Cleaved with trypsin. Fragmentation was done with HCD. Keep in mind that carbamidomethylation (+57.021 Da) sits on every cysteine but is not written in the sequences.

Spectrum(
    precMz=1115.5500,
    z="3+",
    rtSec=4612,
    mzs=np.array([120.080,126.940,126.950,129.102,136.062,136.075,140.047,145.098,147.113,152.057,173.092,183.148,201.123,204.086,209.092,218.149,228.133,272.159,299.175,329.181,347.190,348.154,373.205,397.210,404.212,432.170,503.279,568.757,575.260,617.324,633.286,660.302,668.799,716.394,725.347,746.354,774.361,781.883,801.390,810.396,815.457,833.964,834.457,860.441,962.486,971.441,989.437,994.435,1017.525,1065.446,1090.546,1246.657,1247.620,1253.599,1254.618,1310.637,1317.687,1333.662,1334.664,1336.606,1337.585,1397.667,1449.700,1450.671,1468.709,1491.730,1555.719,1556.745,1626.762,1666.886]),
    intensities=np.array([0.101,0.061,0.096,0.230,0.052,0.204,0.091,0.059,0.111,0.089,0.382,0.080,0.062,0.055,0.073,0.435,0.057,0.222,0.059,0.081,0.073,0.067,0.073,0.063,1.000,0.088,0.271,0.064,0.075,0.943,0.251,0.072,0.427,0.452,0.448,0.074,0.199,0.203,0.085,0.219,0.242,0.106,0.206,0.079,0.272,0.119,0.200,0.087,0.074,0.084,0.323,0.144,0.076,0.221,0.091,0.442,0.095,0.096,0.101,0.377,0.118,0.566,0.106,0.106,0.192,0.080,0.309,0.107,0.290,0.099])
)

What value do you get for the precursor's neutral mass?
3343.628 Da, obtained as 3 × (m/z − 1.00728).

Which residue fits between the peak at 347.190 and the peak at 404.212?
Measured gap 57.022 versus residue mass 57.021: a match to glycine (G).

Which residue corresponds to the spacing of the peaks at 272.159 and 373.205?
The observed gap, 101.046, agrees with the residue mass of threonine (T), 101.048.

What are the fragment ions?
- y1, 147.11
- y2, 218.15
- y3, 347.19
- y4, 404.21
- y5, 503.28
- y6, 617.32
- y7, 716.39
- y8, 815.46
- y9, 962.49
- y10, 1090.55
- y11, 1253.60
- y12, 1310.64
- y13, 1397.67
- y14, 1468.71
- y15, 1555.72
- y16, 1626.76
- b2, 173.09
- b3, 272.16
- b4, 373.21
- b6, 575.26
- b8, 774.36
- b11, 989.44
- b14, 1336.61
- b15, 1449.70
- y1-H2O, 129.10
- y2-NH3, 201.12
- y3-H2O, 329.18
- y13-CH4SO, 1333.66
- y14-H2O, 1450.67
- y15-CH4SO, 1491.73
- b11-H2O, 971.44
- a2, 145.10
- internal GVA, 228.13
- internal AFE, 348.15
- internal TSDQ, 432.17
- imm F, 120.08
- imm Y, 136.08
- y13-CH4SO isotope, 1334.66

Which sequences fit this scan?
TAVTSDQAGSAFEALLGVASASGYQM(+15.99)VVNVGEAK, probability 0.99

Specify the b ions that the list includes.
b2, b3, b4, b6, b8, b11, b14 and b15.

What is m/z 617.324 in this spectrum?
You are looking at y6 at m/z 617.324, which corresponds to the last 6 residues (NVGEAK), charge 1+.

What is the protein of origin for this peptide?
Nicalin (ncl1, A0A2B4SC31), residues 159 to 192.